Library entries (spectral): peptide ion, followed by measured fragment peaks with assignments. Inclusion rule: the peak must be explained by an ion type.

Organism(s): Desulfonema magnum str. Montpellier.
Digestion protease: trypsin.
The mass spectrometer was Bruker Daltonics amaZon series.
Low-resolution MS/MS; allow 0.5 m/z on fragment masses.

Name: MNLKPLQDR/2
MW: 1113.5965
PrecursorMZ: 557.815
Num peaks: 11
245.95 23 b2
314.61 2 y5^2
341.14 3 b3-H2O
349.33 5 b6^2
359.16 19 b3
435.26 13 y7^2
469.13 3 b4-H2O
628.39 100 y5
756.45 12 y6
869.65 2 y7
940.65 9 b8
P(correct): 0.99

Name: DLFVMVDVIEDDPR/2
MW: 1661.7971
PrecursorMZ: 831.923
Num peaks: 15
272.10 39 y2
475.23 67 b4
502.30 21 y4
613.28 23 y5-H2O
631.29 100 y5
644.61 23 y11^2
705.33 19 b6
744.46 40 y6
820.23 52 b7
843.60 32 y7
901.49 38 b8-H2O
919.47 93 b8
958.37 40 y8
1032.44 67 b9
1391.78 19 b12
P(correct): 0.99

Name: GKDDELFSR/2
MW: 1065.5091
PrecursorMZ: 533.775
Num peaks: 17
168.96 6 b2-NH3
185.98 37 b2
262.00 33 y2 or y4^2
301.14 7 b3
409.30 30 y3
416.27 54 b4
441.21 10 y7^2
522.32 32 y4
527.27 6 b5-H2O
545.11 8 b5
633.41 6 y5-H2O
651.42 80 y5
658.27 12 b6
766.30 38 y6
787.26 5 b7-H2O
805.54 11 b7
881.47 100 y7
P(correct): 0.99

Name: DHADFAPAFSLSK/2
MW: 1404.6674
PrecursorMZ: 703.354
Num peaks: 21
252.99 29 b2
324.14 18 b3
421.22 6 b4-H2O
439.33 7 b4
558.26 7 a5
568.41 2 b5-H2O
581.39 5 y5
586.24 6 b5
639.22 13 b6-H2O
645.79 16 y12^2
657.30 32 b6
694.38 100 p-H2O^2
749.55 41 y7
820.52 20 y8
825.44 6 b8
967.71 15 y9
972.33 2 b9
1082.66 19 y10
1153.71 28 y11
1172.80 2 b11
1259.61 3 b12
P(correct): 0.99